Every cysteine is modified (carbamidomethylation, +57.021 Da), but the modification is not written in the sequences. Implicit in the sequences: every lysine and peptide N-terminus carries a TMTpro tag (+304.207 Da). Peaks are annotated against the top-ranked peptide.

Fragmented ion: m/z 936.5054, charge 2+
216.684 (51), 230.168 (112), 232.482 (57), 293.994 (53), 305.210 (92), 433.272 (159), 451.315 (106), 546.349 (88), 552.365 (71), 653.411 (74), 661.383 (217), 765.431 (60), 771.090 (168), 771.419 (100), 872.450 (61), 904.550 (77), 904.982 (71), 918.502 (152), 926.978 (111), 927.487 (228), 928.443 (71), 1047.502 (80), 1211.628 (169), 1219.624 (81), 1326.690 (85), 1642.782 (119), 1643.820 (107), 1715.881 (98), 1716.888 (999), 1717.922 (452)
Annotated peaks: b1 433.272; y1 451.315; b2 546.349; y2 552.365; y3 653.411; b3 661.383; b5-H2O 771.419; b6 918.502; y9 1211.628; b9 1219.624; y10 1326.690
What it could be:
#1 QLDAGEEATTTK (confidence 0.99)
PTMs: only the fixed ones
Theoretical neutral mass: 1871.0133 Da
Precursor mass error: -9.1 ppm
Intensity explained: 30%
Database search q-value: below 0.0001
Source protein: Prolyl 4-hydroxylase subunit alpha-2 (P4HA2, O15460)
Organism: Homo sapiens
Measured neutral mass: 1870.996 Da

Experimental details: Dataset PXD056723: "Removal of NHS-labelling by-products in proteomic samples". Organisms in this study: Homo sapiens and Bos taurus. Sample details: strain: Expi293; material: cell line tryptic peptides; treatment: Tris quench. Digested with trypsin. Which instrument and fragmentation? Orbitrap Ascend and HCD.